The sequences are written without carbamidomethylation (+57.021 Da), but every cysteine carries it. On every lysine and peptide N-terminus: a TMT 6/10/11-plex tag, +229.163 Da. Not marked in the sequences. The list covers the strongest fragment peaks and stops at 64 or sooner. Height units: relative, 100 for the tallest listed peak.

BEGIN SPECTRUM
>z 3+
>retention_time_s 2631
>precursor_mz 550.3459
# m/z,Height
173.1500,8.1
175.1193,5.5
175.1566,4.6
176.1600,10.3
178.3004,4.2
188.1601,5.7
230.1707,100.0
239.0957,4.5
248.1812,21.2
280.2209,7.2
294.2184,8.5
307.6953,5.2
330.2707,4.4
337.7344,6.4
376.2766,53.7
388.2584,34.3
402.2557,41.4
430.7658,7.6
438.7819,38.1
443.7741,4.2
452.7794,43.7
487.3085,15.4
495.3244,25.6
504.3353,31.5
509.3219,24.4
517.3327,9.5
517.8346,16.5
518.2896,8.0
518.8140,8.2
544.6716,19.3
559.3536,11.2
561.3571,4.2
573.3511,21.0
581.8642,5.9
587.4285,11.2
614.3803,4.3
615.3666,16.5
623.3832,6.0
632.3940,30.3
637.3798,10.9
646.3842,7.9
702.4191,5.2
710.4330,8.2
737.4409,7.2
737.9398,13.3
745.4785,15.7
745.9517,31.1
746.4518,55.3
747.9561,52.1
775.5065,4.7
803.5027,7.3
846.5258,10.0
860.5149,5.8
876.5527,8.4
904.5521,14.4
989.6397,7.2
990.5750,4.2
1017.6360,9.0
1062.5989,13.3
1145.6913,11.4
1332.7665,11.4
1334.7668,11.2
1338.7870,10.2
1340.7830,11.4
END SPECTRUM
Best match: KSETLQQK [99%]
Mods: only the fixed ones | Molecular formula: C64[13C]12H132N15[15N]3O21 | Calculated monoisotopic mass: 1648.0128 Da | Mass error: +1.9 ppm | Explained intensity: 53% | Backbone bonds with an ion: 7 of 7 | Protein match: Microtubule-associated protein 1A (Map1a, Q9QYR6) | Species: Mus musculus | Neutral mass: 1648.016 Da | Residues the ladder does not order: none
Marked peaks: {"intact tag": 230.1707, "y1": 376.2766, "b4^2": 452.7794, "b3^2": 402.2557, "y2": 504.3353, "y3": 632.3940, "b5^2": 509.3219, "b6^2": 573.3511, "parent-NH3^3": 544.6716, "y3-NH3": 615.3666, "y4": 745.4785, "y2-NH3": 487.3085, "b4": 904.5521, "y7": 1062.5989, "b6": 1145.6913, "b1": 587.4285, "b7^2": 637.3798, "y5": 846.5258, "b5": 1017.6360, "b1^2": 294.2184, "a4": 876.5527, "b3": 803.5027, "a5": 989.6397, "b2^2": 337.7344, "a3": 775.5065, "y3-H2O": 614.3803, "b4-H2O^2": 443.7741}

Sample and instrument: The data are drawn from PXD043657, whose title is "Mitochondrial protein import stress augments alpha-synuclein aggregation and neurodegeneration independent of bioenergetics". This one is from Mus musculus. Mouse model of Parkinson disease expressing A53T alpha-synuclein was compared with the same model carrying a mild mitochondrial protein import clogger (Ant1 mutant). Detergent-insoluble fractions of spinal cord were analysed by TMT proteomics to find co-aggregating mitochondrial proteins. Proteolysis was carried out with trypsin. MS instrument: Orbitrap Fusion Lumos.